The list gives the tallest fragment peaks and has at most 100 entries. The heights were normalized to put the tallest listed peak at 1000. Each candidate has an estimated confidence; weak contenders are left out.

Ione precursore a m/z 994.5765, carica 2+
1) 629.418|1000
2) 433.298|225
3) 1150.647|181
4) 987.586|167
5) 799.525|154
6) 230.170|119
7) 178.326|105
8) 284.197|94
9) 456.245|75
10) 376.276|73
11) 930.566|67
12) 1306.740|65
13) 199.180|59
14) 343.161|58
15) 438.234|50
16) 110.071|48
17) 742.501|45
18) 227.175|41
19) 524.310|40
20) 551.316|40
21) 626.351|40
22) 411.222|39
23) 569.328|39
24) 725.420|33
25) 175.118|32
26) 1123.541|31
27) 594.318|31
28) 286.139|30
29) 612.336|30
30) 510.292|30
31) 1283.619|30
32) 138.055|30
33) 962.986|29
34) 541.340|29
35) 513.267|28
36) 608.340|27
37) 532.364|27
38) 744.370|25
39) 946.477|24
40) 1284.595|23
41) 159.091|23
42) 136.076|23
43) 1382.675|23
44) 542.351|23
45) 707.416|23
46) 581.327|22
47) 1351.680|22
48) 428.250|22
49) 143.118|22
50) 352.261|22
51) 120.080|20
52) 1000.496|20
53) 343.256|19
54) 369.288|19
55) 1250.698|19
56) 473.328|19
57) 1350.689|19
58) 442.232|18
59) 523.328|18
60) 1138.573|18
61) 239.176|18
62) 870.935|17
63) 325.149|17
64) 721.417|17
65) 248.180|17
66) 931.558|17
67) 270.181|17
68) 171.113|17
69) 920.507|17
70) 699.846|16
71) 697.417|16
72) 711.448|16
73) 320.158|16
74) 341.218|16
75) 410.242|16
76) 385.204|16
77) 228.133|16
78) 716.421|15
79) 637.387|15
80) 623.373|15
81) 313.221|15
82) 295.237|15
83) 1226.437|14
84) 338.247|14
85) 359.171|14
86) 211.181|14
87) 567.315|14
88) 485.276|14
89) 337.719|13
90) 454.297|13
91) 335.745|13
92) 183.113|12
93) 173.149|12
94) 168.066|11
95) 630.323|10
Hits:
#1 ILGLGDLGVYGMGIPVGK[TMT6plex] (very strong)
Formula: C89[13C]4H155N20[15N]O24S
Calculated monoisotopic mass: 1987.1379 Da
Error: +0.3 ppm
Intensity explained: 62%
Bonds covered: 13 of 17
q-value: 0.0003
Neutral mass: 1987.138 Da
Annotation:
629.418: y(4)
433.298: y(2)
1150.647: y(9)
987.586: y(8)
799.525: y(6)
230.170: whole tag
284.197: b(3)
376.276: y(1)
930.566: y(7)
1306.740: y(11)
199.180: a(2)
343.161: internal GLGD
742.501: y(5)
227.175: b(2)
551.316: b(6)-H2O
569.328: b(6)
286.139: internal LGD
532.364: y(3)
136.076: imm Y
143.118: internal LG-CO
721.417: b(8)-H2O
270.181: internal LGV
171.113: internal LG
320.158: internal GVY
341.218: internal LGLG
228.133: internal GLG
567.315: y(9)-NH3++

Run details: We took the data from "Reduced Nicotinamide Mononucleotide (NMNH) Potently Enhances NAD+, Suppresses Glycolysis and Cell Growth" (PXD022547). Species sampled: Homo sapiens. The study tests whether reduced nicotinamide mononucleotide (NMNH) raises NAD+ and NADH more strongly than NMN and how it affects glycolysis, the TCA cycle and cell growth. Proteomics of human cultured cells treated with NMNH or control used TMT sixplex labelling, so each run holds a mix of conditions, apparently split into HPLC fractions. The sample: material: cultured cells. Digestion enzyme: trypsin. Fragmentation by HCD; spectra measured on Orbitrap Fusion Lumos.